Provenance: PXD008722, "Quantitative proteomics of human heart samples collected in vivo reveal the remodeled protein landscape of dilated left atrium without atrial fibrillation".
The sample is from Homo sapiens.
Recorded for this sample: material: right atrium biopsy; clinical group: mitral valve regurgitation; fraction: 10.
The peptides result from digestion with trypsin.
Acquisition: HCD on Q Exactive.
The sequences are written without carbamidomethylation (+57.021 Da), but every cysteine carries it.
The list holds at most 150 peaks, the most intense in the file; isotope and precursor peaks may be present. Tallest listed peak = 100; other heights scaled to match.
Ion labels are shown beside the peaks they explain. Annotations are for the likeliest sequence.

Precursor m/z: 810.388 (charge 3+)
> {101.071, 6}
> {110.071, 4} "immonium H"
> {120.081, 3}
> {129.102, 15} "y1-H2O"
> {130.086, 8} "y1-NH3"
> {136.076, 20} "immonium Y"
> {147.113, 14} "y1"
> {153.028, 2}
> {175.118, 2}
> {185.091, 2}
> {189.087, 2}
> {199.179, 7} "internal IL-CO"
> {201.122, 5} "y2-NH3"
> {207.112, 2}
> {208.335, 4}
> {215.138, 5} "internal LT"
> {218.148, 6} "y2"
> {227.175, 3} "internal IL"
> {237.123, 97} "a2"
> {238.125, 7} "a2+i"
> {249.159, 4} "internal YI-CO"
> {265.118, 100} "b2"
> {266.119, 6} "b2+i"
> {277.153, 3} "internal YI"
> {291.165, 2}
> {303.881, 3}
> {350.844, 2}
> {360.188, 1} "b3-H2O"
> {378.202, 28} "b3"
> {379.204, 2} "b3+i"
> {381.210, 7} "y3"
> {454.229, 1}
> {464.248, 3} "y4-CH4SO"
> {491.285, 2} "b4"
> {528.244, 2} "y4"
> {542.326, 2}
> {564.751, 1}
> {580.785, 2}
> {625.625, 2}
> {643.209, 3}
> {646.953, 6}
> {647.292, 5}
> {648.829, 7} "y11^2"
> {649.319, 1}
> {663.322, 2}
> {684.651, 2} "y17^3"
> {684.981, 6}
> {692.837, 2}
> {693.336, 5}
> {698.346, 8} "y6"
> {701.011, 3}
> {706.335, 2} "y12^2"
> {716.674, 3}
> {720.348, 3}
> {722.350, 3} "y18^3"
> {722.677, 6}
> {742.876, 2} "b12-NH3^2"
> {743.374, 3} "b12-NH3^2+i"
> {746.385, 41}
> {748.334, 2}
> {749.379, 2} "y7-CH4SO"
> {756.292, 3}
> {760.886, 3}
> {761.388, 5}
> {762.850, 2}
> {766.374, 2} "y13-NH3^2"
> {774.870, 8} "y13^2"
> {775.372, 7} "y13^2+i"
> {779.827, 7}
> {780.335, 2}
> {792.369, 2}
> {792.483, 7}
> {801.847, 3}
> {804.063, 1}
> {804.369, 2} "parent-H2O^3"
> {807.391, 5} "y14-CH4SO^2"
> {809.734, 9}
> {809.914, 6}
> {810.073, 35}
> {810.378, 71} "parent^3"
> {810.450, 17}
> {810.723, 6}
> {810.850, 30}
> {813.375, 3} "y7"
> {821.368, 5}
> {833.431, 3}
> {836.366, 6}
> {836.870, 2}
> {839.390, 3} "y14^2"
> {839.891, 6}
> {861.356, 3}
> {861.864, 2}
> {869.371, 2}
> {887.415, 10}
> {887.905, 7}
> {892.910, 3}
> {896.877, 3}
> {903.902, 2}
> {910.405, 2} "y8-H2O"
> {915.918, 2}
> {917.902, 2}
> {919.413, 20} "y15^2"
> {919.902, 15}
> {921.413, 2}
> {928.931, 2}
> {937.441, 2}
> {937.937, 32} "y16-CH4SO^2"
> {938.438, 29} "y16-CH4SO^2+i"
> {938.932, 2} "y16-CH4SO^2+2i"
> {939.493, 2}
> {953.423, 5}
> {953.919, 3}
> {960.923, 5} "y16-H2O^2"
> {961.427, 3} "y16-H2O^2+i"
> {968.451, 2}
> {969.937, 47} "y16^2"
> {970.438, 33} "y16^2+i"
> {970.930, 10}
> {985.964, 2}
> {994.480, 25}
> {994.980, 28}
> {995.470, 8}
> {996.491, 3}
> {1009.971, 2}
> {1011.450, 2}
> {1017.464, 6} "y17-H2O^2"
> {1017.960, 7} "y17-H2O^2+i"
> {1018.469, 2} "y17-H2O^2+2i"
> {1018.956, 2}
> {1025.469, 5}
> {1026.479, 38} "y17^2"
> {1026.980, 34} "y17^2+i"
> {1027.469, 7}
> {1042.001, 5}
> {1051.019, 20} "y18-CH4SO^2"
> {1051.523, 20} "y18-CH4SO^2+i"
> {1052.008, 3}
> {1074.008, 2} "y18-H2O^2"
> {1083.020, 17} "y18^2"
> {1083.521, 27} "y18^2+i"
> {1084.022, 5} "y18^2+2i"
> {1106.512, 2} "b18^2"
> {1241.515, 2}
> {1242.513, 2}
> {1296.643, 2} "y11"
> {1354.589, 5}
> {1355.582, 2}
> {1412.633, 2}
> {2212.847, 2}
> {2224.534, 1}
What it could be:
1. TYILTCEHDVLRDDGIM[+15.9949]YAK, 0.99
Mods: oxidation on M17
Elemental formula: C105H165N27O35S2
Calculated mass: 2428.1403 Da
Cleavages seen: 14 of 19
Protein: Neutral cholesterol ester hydrolase 1 (NCEH1, Q6PIU2)
Protein positions: 340-359
Measured neutral mass: 2428.142 Da
Order not fixed by the main ion series: T1-Y2, V10-D13, G15-I16